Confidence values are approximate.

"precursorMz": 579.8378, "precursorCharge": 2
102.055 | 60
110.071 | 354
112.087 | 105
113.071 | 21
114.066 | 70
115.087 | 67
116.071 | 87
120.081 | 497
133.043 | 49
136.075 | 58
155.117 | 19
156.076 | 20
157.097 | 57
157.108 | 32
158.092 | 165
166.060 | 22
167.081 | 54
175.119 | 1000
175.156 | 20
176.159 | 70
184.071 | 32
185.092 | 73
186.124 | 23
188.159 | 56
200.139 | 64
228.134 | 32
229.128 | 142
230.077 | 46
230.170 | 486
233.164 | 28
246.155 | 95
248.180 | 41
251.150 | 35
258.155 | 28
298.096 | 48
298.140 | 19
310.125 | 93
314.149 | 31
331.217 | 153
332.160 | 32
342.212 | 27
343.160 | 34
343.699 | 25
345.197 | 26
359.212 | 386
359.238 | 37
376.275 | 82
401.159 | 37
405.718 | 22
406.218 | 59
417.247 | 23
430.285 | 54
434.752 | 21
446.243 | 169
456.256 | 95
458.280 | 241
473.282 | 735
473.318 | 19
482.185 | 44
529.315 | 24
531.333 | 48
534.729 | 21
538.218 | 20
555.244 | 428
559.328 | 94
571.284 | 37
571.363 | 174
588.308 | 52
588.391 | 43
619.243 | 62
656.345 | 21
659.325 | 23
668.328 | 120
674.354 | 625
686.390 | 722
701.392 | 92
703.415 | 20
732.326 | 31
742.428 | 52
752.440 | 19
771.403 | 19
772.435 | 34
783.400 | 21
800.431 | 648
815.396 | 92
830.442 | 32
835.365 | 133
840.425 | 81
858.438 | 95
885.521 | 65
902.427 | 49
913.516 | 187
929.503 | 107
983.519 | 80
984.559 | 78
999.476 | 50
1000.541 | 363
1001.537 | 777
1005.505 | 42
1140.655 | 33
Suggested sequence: (tmt)-EVLDNIAR
Chance of being right: 99%
Runners-up: none
Modified residues: a TMT 6/10/11-plex tag on the N-terminus
Elemental formula: C47[13C]4H88N13[15N]O16
Calculated mass: 1157.6607 Da
Precursor error: +0.3 ppm
Backbone bonds with an ion: 7 of 7
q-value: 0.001
Protein: Cytoplasmic dynein 2 heavy chain 1 (NEMVEDRAFT_v1g244113, A7SBE7)
Residues: 2654-2661
Labelled peaks:
immonium E	102.055
immonium R-NH3	112.087
y1-H2O	157.108
y1-NH3	158.092
y1	175.119
int(NI-CO)	200.139
int(NI)	228.134
y2-NH3	229.128
int(DN)	230.077
tag ion	230.170
y2	246.155
a1	331.217
y3-NH3	342.212
int(LDN)	343.160
b1	359.212
y3	359.238
a2	430.285
y4-NH3	456.256
b2	458.280
y4	473.282
y5-NH3	571.284
b3	571.363
y5	588.308
b4	686.390
y6	701.392
a5	772.435
b5-NH3	783.400
b5	800.431
a6	885.521
b6	913.516
b7	984.559

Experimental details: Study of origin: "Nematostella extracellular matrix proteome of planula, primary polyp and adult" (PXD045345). Sampled organism(s): Nematostella vectensis. Conditions of this sample: material: decellularized mesoglea (extracellular matrix). Proteins were proteolysed with trypsin. Instrument of acquisition: Q Exactive.